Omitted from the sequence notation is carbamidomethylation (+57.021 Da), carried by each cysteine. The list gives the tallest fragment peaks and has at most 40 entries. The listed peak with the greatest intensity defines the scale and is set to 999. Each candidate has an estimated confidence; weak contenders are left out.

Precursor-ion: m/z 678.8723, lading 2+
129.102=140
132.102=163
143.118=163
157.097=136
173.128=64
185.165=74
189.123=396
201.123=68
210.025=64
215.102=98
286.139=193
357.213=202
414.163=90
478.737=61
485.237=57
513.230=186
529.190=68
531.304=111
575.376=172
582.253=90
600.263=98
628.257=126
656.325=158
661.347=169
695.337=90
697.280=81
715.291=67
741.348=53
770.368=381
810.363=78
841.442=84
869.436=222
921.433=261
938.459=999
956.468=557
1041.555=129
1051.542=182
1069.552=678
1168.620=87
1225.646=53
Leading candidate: KIDPSDNVSIVGL (confidence 0.99)
Calculated mass: 1355.7296 Da | Error: +0.3 ppm | Matched intensity: 72% | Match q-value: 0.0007 | Species: Caenorhabditis elegans
Fragment ions:
129.102 int VG-28
132.102 y1
157.097 int VG
173.128 int SI-28
189.123 y2
201.123 int SI
357.213 b3
414.163 int PSDN
478.737 b9^2
513.230 int PSDNV
600.263 int PSDNVS
656.325 b6
770.368 b7
841.442 a8
869.436 b8
938.459 b9-18
956.468 b9
1041.555 a10
1051.542 b10-18
1069.552 b10
1168.620 b11
1225.646 b12

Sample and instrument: The sample was prepared from Caenorhabditis elegans. Sample details: strain: syp-4::ha(ie29); gfp::cosa-1(meIs8); genotype: HA-tagged SYP-4, GFP-tagged COSA-1; material: meiotic nuclei from germline; time: young adult (48 hours after L1); medium: peptone-enriched nematode growth medium with E. coli OP50; treatment: bait: anti-HA antibody (SYP-4::HA); extract: anti-HA immunoprecipitation, in-gel digestion. Digest: chymotrypsin.